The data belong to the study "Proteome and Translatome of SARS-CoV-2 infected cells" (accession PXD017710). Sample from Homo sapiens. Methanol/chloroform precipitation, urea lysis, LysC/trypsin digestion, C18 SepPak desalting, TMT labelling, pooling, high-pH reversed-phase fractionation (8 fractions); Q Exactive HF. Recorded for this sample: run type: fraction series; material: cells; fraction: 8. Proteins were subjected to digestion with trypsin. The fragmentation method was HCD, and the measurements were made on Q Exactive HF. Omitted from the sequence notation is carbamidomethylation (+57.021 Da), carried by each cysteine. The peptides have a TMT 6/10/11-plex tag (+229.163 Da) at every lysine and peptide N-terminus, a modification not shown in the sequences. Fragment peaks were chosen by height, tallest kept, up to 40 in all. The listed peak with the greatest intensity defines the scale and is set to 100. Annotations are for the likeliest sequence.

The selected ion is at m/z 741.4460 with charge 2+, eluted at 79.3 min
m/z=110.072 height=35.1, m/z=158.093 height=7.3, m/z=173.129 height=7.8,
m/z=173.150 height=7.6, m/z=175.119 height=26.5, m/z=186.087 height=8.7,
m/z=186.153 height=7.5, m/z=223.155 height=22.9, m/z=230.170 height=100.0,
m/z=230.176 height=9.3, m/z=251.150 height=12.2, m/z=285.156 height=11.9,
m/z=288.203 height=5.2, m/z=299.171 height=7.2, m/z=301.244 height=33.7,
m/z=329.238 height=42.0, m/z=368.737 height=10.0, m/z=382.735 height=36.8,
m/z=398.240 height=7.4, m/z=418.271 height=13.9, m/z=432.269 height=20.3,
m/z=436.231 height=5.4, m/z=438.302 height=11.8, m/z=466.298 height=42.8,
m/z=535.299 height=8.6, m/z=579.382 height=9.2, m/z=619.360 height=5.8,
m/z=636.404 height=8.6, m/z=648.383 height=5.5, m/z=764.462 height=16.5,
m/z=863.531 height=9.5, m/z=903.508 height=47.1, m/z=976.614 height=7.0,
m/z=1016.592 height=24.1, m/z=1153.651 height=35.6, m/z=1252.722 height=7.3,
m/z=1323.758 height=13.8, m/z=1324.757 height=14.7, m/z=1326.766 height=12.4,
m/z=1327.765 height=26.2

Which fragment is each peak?
y1 175.119
y2 288.203
y5 619.360
y8 903.508
y9 1016.592
y10 1153.651
b1 329.238
b2 466.298
b3 579.382
b4 636.404
b5 764.462
b5(2+) 382.735
b6 863.531
b6(2+) 432.269
b7 976.614
y1-NH3 158.093
a1 301.244
a2 438.302
int. GQ 186.087
int. HI-CO 223.155
int. HI 251.150
int. GQV 285.156
int. IGQ 299.171
int. IGQV 398.240
int. HIGQ 436.231
imm(H) 110.072
cleaved tag 230.170

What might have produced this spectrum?
#1 VHIGQVIMSIR (confidence 99%)

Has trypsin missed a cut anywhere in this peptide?
No missed cleavages.

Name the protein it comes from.
Ribosomal protein uL16-like (RPL10L, Q96L21), residues 129 to 139; it is shared, with other genes numbering 1.